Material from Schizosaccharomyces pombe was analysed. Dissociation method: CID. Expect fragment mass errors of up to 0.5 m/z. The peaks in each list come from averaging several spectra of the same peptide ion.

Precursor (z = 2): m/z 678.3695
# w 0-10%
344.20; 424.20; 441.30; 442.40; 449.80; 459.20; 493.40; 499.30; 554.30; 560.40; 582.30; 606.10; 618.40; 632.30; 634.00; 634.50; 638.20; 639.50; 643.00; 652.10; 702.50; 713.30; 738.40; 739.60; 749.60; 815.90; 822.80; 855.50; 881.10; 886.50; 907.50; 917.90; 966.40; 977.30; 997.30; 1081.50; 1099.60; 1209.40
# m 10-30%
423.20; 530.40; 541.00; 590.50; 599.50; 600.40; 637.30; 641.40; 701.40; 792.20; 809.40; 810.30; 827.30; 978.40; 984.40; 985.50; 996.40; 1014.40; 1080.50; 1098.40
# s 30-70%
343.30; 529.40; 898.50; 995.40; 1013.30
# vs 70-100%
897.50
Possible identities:
1. ASVNSPVTAWPVK (near certain, 99%)
Modified residues: none | Elemental formula: C62H98N16O18 | Explained intensity: 75% | From protein: Transcription elongation factor spt6 (spt6, Q09915) | Protein's organism: Schizosaccharomyces pombe | Order not shown by the fragments: P6-V7, T8-A9, P11-V12
Peak identities:
343.30 → y3
529.40 → y4
701.40 → y6
897.50 → y8
984.40 → y9
1098.40 → y10
599.50 → y11++
643.00 → y12++
459.20 → b5
827.30 → b9
1013.30 → b10
1209.40 → b12
582.30 → y5-H2O
966.40 → y9-H2O
1080.50 → y10-H2O
541.00 → y10-H2O++
590.50 → y11-H2O++
441.30 → b5-H2O
637.30 → b7-H2O
738.40 → b8-H2O
809.40 → b9-H2O
995.40 → b10-H2O
530.40 → y4 13C
702.50 → y6 13C
898.50 → y8 13C
985.50 → y9 13C
996.40 → b10-H2O 13C
1014.40 → b10 13C
1099.60 → y10 13C